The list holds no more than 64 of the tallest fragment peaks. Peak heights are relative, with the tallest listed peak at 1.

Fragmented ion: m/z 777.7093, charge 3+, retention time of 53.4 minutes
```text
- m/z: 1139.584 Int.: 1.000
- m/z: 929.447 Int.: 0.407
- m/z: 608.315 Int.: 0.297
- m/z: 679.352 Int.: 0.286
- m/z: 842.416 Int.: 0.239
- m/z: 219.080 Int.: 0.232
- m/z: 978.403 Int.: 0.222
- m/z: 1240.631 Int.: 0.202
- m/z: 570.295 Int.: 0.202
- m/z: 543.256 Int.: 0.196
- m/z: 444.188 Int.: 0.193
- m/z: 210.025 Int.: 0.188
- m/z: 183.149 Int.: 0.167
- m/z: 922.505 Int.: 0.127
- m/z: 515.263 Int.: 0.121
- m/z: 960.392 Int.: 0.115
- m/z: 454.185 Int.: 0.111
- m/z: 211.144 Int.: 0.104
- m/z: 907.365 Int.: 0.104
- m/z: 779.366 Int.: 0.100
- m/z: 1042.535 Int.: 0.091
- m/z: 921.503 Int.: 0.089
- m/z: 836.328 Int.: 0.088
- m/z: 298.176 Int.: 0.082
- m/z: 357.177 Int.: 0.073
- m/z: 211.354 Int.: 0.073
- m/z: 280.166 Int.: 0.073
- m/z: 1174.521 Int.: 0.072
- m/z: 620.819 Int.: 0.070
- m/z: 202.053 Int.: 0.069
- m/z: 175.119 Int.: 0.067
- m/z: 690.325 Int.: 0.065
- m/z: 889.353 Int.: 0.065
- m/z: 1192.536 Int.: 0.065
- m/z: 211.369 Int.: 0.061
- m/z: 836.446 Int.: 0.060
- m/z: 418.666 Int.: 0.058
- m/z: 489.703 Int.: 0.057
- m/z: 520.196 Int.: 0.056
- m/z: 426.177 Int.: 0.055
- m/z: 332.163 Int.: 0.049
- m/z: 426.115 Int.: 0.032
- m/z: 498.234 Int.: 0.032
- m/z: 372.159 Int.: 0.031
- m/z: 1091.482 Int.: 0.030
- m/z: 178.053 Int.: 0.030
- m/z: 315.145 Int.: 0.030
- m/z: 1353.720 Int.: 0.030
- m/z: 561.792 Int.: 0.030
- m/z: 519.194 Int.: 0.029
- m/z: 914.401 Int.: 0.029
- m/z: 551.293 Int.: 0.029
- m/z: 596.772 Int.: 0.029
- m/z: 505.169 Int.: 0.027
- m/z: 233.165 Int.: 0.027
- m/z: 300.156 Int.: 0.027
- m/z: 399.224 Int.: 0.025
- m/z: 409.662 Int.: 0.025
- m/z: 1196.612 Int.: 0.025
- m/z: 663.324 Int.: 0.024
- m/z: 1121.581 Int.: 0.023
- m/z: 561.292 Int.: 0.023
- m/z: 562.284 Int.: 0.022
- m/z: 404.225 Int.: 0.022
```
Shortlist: {"AM(+15.99)IC(+57.02)GGTEAAITPLSYAGFASAR": "99%"}
Mods: oxidation on M2 and carbamidomethylation on C4 | Elemental formula: C100H159N27O33S2 | Error: +1.1 ppm | Bond coverage: 15 of 22 | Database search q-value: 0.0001 | From protein: 3-oxoacyl-[acyl-carrier-protein] synthase 2 (fabF, P73283) | Protein positions: 188-210 | Organism: Synechocystis sp.
Fragment annotation: y1 (175.119), int PL-CO (183.149), int PL (211.144), b2 (219.080), int PLS-H2O (280.166), int PLS (298.176), b3 (332.163), int TPLS (399.224), y4 (404.225), y5 (551.293), y11-H2O^2 (561.292), y11-H2O^2+i (561.792), y11^2 (570.295), y6 (608.315), y12^2 (620.819), y7 (679.352), b8 (836.328), y8 (842.416), b9-H2O (889.353), b9 (907.365), b10-CH4SO (914.401), y9 (929.447), b10-H2O (960.392), b10 (978.403), y10 (1042.535), b11 (1091.482), y11-H2O (1121.581), y11 (1139.584), b12-H2O (1174.521), b12 (1192.536), y12 (1240.631), y13 (1353.720)

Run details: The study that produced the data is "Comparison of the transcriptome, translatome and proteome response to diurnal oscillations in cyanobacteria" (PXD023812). The sample originates from Synechocystis sp. PCC 6803 substr. GT-I. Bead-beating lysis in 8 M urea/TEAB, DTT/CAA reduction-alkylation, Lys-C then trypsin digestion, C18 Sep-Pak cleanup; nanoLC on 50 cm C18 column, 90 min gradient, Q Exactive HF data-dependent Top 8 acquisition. Sample conditions: strain: PCC 6803 substrain GT-I; material: cells; medium: BG-11; setting: turbidostat photobioreactor, artificial day-night light regime, 7% CO2. The enzyme used for digestion was trypsin. MS/MS on Q Exactive HF, fragmentation by HCD.